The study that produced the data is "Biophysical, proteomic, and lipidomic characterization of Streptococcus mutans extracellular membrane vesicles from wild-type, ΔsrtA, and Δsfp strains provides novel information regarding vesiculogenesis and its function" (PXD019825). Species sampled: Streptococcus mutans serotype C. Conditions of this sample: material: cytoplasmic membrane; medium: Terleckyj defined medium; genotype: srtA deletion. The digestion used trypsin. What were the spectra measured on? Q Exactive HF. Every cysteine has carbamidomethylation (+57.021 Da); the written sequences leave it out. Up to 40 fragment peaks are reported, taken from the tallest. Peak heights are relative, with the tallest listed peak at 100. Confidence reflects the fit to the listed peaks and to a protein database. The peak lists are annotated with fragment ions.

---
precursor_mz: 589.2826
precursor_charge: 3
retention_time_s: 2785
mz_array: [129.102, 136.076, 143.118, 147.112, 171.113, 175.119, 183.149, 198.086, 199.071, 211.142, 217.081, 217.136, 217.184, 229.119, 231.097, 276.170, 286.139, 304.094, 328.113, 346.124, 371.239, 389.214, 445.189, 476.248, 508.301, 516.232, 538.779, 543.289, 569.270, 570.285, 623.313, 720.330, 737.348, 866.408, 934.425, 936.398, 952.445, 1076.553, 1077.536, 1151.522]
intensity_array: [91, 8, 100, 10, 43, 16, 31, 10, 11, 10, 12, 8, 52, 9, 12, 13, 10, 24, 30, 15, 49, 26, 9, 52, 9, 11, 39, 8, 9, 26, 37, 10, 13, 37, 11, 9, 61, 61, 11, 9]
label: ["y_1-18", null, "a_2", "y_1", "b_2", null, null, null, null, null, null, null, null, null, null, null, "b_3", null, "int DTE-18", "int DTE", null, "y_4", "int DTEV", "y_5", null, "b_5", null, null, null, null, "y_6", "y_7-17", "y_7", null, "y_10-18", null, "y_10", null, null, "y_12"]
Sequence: GLDTEVAQGGTNFSGGQK (confidence 0.99)
Monoisotopic mass: 1764.8279 Da | Precursor mass error: -1.1 ppm | Explained intensity: 53% | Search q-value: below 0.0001 | Protein match: ABC transporter ATP-binding protein (IGS65_003585, A0AAX1K4C0) | Residues: 480-497 | Species: Streptococcus mutans | Residues whose order the peaks leave open: G1-L2, T4-E5, A7-Q8, G9-T11, G15-Q17